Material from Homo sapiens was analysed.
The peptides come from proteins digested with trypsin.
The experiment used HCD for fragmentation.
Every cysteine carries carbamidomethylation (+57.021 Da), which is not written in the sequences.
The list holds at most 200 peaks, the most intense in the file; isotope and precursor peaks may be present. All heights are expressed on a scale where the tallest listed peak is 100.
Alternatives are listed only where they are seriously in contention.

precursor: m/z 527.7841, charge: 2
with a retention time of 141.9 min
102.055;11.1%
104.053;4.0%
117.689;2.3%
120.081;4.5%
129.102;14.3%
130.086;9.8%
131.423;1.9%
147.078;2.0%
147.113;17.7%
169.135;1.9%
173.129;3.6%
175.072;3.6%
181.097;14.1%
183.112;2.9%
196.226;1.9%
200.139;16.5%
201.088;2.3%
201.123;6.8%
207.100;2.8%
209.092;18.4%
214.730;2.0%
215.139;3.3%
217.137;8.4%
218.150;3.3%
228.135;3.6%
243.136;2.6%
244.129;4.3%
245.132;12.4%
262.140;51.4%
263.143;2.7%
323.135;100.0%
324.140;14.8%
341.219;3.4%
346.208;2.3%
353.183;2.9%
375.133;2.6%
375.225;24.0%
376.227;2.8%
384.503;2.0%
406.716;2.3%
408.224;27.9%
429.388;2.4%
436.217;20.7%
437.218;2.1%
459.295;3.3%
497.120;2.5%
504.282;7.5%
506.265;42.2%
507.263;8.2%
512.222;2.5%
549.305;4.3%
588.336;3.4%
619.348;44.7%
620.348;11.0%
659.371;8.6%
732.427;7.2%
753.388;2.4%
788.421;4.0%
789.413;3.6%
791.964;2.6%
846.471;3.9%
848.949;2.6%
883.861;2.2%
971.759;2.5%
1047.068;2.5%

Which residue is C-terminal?
That is lysine (K).

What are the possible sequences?
[-17.0265]-QPNLLMIDK
Confidence: confident, 99%

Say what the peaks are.
* 323.14 = b3
* 262.14 = y2
* 619.35 = y5
* 506.27 = y4
* 408.22 = a4
* 375.23 = y3
* 436.22 = b4
* 209.09 = b2
* 147.11 = y1
* 200.14 = internal NL-CO
* 324.14 = b3 isotope
* 129.10 = y1-H2O
* 181.10 = a2
* 245.13 = internal LM
* 620.35 = y5 isotope
* 130.09 = y1-NH3
* 217.14 = internal LM-CO
* 732.43 = y6
* 549.31 = b5
* 244.13 = y2-H2O
* 104.05 = immonium M
* 846.47 = y7
* 228.14 = internal NL
* 341.22 = internal NLL
* 376.23 = y3 isotope
* 263.14 = y2 isotope
* 437.22 = b4 isotope

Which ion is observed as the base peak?
It is b3 at m/z 323.135: the first 3 residues (QPN), charge 1+.

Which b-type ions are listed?
b2, b3, b4 and b5.